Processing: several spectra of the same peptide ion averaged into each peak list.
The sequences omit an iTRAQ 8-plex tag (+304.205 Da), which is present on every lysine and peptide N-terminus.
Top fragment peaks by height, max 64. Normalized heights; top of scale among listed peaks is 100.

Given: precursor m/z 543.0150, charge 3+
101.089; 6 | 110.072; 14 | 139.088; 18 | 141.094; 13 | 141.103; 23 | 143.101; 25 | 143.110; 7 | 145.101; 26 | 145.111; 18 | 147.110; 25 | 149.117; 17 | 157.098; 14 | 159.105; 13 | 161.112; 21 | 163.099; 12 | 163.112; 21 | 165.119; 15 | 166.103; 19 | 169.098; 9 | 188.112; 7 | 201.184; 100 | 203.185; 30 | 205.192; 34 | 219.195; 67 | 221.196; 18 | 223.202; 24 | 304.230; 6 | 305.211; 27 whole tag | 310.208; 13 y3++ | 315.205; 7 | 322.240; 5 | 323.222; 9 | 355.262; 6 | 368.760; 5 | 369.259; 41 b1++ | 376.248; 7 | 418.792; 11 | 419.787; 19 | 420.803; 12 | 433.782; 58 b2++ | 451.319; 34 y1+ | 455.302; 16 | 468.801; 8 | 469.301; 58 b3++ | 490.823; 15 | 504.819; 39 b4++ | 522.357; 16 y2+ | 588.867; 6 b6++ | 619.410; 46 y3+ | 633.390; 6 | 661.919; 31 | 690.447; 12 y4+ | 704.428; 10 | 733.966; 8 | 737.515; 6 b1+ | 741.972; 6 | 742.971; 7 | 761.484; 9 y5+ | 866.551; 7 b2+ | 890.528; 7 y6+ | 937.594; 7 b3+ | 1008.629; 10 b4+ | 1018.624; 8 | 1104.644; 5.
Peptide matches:
- KEAAPAK (0.99)
Elemental formula: C52[13C]21H127N18[15N]3O19; Theoretical neutral mass: 1626.0233 Da; Intensity explained: 33%; Cleavages seen: 6 of 6; Source protein: Bifunctional aldehyde-alcohol dehydrogenase AdhE (adhE, P0A9Q7); Species: Escherichia coli; Residues whose order the peaks leave open: none

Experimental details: Material from Escherichia coli was analysed. Spectra were acquired by HCD fragmentation.